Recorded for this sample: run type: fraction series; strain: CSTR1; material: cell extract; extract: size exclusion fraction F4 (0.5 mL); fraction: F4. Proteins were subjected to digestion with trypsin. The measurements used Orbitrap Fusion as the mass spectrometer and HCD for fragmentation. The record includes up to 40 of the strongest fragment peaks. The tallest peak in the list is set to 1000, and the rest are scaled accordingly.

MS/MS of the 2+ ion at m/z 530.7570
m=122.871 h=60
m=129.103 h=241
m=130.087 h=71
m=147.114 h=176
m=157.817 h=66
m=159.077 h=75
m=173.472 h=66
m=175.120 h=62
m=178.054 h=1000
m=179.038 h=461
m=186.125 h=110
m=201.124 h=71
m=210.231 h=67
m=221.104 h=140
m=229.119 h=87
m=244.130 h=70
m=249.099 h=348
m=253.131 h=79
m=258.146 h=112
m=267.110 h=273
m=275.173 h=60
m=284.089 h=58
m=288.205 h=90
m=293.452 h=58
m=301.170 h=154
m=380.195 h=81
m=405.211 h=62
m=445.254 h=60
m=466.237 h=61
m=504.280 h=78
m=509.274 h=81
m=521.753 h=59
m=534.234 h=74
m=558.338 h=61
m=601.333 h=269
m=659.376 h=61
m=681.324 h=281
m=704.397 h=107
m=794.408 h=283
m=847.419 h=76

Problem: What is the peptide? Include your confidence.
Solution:
- EHIGDYAQK (0.99)

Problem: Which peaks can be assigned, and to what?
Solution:
249.099: b(2)-H2O
794.408: y(7)
681.324: y(6)
267.110: b(2)
129.103: y(1)-H2O
147.114: y(1)
258.146: y(2)-NH3
380.195: b(3)
509.274: y(4)
534.234: b(5)-H2O
130.087: y(1)-NH3
466.237: y(8)^2
275.173: y(2)
521.753: precursor-H2O^2

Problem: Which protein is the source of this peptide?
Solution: Uncharacterized protein (KSMBR1_0480, Q1Q4B6, Kuenenia stuttgartiensis), residues 355 to 363; number of other genes with the same peptide: 1.

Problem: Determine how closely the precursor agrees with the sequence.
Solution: The theoretical m/z is 530.7565, which gives an error of +0.9 ppm.

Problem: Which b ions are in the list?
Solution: b2 and b3.